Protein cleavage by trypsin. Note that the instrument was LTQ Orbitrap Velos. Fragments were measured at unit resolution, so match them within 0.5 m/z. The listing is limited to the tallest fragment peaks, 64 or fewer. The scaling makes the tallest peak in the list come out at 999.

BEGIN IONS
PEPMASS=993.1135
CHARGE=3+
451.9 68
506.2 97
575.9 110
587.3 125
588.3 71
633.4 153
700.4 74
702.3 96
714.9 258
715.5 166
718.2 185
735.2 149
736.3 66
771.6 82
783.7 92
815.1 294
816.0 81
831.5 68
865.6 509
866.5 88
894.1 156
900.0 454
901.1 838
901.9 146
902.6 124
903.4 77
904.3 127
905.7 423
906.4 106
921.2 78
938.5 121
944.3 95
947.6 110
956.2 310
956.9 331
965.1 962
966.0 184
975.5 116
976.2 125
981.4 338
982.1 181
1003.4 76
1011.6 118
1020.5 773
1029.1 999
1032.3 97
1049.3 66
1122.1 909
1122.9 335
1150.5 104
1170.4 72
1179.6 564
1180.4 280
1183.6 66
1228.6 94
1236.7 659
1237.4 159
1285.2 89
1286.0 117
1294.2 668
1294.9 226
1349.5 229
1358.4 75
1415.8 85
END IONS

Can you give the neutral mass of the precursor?
2976.319 Da [(m/z − 1.00728) × 3].

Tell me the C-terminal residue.
It is lysine (K).

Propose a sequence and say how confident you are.
FDQDNDWQQATSIYDFTAEDIRGNK - confident, 99%

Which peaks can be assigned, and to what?
451.9 (y8++), 506.2 (b4), 575.9 (y10++), 587.3 (y5), 633.4 (y11++), 702.3 (y6), 714.9 (y12++), 718.2 (b6-NH3), 735.2 (b6), 736.3 (b6 13C), 771.6 (y13++), 815.1 (y14++), 831.5 (y7), 865.6 (y15++), 901.1 (y16++), 902.6 (y8), 904.3 (b7-NH3), 905.7 (b15-H2O++ or y23+++), 921.2 (b7), 944.3 (y24+++), 965.1 (y17++), 1003.4 (y9), 1029.1 (y18++), 1032.3 (b8-NH3), 1049.3 (b8), 1122.1 (y19++), 1150.5 (y10), 1170.4 (y20-H2O++), 1179.6 (y20++), 1236.7 (y21++), 1285.2 (y22-H2O++), 1294.2 (y22++), 1349.5 (b11), 1358.4 (y23++), 1415.8 (y24++)